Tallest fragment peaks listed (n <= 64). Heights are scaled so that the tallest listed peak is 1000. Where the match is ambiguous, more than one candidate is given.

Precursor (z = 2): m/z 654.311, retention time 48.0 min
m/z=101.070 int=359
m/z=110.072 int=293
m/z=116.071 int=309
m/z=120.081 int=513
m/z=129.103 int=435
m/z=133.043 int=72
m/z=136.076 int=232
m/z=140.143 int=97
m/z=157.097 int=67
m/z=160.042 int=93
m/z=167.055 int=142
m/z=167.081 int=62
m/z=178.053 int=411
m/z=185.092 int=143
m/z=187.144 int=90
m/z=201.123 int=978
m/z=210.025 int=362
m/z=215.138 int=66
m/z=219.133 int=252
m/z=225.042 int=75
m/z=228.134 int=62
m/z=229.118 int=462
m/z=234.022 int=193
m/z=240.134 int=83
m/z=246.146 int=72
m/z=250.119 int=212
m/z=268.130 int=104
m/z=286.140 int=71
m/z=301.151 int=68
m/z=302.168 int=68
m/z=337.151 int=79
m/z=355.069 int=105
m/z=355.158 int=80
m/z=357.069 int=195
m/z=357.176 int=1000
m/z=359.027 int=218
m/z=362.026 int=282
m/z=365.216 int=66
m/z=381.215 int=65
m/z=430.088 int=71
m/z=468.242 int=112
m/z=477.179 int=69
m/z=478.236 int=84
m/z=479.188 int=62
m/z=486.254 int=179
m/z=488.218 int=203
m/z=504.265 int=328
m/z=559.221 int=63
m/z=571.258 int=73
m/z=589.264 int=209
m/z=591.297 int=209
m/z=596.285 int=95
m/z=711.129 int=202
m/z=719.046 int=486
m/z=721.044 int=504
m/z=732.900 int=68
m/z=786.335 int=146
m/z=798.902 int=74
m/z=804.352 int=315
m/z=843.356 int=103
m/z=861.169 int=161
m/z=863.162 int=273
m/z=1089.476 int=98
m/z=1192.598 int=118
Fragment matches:
y2+: 219.13
y5+: 504.27
y6+: 591.30
b2+: 229.12
b3+: 357.18
b4+: 488.22
b5+: 589.26
b7+: 804.35
b10+: 1089.48
y3-H2O+: 302.17
y5-H2O+: 486.25
b5-H2O+: 571.26
a2+: 201.12
int. PST-H2O: 268.13
int. PST: 286.14
imm Q: 101.07
Best hit: DIQMTQSPSTLS
P(correct): 0.99
Matched intensity: 38%; Precursor neutral mass: 1306.607 Da; Order taken from the database: D1-I2, P8-T10, L11-S12

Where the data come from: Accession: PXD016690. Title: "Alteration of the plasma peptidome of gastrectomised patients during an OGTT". The sample was taken from Homo sapiens. The study asks how gastric surgery changes the plasma gut hormone response to an oral glucose tolerance test. Plasma from gastrectomised and control individuals was profiled by peptidomics to monitor insulin and incretin peptides together. Was there a digestion step? No, the peptides were measured without protease treatment. Which instrument? Q Exactive.